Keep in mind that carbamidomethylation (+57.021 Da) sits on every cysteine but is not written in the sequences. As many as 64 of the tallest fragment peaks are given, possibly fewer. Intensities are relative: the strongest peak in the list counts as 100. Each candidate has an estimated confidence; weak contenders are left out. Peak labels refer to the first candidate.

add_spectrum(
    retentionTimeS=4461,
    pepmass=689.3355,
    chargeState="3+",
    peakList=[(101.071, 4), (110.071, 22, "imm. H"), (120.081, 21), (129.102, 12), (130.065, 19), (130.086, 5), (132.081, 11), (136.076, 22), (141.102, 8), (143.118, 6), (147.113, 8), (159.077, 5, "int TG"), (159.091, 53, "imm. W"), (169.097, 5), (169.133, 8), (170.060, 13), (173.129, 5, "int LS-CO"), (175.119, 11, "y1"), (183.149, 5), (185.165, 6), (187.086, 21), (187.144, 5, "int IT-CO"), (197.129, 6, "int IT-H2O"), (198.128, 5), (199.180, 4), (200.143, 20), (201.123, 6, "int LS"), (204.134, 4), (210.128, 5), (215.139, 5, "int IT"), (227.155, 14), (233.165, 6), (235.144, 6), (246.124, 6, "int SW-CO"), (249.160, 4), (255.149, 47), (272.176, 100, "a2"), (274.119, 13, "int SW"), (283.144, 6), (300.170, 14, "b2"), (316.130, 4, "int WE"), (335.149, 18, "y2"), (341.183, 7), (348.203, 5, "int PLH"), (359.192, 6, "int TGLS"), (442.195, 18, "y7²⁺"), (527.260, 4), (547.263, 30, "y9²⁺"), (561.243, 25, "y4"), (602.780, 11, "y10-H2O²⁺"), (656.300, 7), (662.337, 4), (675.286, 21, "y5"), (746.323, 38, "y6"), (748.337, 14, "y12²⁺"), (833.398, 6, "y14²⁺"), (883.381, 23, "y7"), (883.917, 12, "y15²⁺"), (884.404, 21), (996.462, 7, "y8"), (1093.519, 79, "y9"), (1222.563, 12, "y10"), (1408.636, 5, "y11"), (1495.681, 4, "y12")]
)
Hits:
1. WITGLSWEPLHANPECR, almost certain
Calculated mass: 2064.9840 Da
Error: +0.3 ppm
Matched intensity: 64%
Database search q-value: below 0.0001
Organism: Homo sapiens
Observed mass: 2064.985 Da
Order not shown by the fragments: W1-I2, G4-L5, P14-E15

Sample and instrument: Sampled organism(s): Homo sapiens. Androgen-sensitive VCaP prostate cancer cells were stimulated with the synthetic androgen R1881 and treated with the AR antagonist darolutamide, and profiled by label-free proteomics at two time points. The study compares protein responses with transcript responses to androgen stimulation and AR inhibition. Sample conditions: strain: VCaP; material: prostate cancer cell line. Proteolysis was carried out with trypsin. Instrument: Q Exactive Plus; fragmentation: HCD.